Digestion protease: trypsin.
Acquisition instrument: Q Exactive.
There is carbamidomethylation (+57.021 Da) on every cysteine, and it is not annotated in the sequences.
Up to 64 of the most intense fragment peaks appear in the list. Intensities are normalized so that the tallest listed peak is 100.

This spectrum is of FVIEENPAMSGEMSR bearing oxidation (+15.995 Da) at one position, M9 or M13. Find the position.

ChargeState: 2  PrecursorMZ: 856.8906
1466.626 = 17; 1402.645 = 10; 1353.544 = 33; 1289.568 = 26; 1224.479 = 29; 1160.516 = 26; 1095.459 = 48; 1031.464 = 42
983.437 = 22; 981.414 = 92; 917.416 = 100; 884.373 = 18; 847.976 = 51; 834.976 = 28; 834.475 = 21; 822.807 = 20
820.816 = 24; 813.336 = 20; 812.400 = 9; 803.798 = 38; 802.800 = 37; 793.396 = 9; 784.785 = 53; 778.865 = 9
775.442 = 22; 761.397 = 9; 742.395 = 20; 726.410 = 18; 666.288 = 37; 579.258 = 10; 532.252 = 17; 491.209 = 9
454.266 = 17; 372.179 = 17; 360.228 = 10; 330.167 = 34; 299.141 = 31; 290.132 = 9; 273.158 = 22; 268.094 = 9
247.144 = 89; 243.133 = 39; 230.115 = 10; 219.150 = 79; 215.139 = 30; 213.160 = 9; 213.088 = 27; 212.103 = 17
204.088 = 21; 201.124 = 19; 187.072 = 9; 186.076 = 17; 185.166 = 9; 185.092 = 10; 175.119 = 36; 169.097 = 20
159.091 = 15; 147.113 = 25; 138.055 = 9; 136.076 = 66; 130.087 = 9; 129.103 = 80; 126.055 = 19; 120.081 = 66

Evidence: y5 at 579.258 and y6 at 666.288. Fits M9. Does not fit M13. Site: M9. Peptide: FVIEENPAM(+15.99)SGEMSR.

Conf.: 99%
Fragment assignments: imm(F) (120.081), y1 (175.119), a2 (219.150), b2 (247.144), b3 (360.228), int. IEE (372.179), y9++ (491.209), y5 (579.258), y6 (666.288), y9-CH4SO (917.416), y9 (981.414), y10-CH4SO (1031.464), y10 (1095.459), y12 (1353.544), y13 (1466.626)